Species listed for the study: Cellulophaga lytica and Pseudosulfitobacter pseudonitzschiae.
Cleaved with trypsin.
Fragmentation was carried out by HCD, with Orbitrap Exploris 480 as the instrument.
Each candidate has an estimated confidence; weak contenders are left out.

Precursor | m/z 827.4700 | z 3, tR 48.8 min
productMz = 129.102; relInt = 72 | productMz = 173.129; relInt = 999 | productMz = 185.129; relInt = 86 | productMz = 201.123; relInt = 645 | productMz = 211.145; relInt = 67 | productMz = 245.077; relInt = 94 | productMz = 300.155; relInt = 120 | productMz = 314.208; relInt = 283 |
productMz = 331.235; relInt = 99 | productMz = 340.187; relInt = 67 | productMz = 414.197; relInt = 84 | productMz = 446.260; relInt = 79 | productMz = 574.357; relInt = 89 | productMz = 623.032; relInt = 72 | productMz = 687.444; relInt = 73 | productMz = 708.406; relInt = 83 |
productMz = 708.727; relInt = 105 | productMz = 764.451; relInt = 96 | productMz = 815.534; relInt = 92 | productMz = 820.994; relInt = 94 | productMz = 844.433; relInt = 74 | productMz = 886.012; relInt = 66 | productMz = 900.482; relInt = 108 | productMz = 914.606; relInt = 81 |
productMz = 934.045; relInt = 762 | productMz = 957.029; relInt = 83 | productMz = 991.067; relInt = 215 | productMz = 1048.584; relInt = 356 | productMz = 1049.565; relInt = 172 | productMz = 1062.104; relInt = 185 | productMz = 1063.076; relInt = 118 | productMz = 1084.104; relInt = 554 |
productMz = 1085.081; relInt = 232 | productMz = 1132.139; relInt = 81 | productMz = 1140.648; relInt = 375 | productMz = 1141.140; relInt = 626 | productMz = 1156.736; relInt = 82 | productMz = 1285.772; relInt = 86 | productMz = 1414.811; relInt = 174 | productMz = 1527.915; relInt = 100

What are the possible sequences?
* SILADNPELLEELEVKIKDAIK (confidence 0.99)

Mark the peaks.
y1-H2O+ at 129.102 | a2+ at 173.129 | internal LA at 185.129 | b2+ at 201.123 | internal LAD at 300.155 | b3+ at 314.208 | y3+ at 331.235 | internal PEL at 340.187 | internal LADN at 414.197 | y4+ at 446.260 | y5+ at 574.357 | y6+ at 687.444 | y13++ at 764.451 | y7+ at 815.534 | y14++ at 820.994 | y8+ at 914.606 | y16++ at 934.045 | y17++ at 991.067 | y18++ at 1048.584 | b10-NH3+ at 1049.565 | y19++ at 1084.104 | y20-NH3++ at 1132.139 | y20++ at 1140.648 | y20++ iso1 at 1141.140 | y10+ at 1156.736 | y11+ at 1285.772 | y12+ at 1414.811 | y13+ at 1527.915

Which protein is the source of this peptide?
Protein RecA (recA, F0RHY0, Cellulophaga lytica), residues 329 to 350.

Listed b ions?
b2 and b3.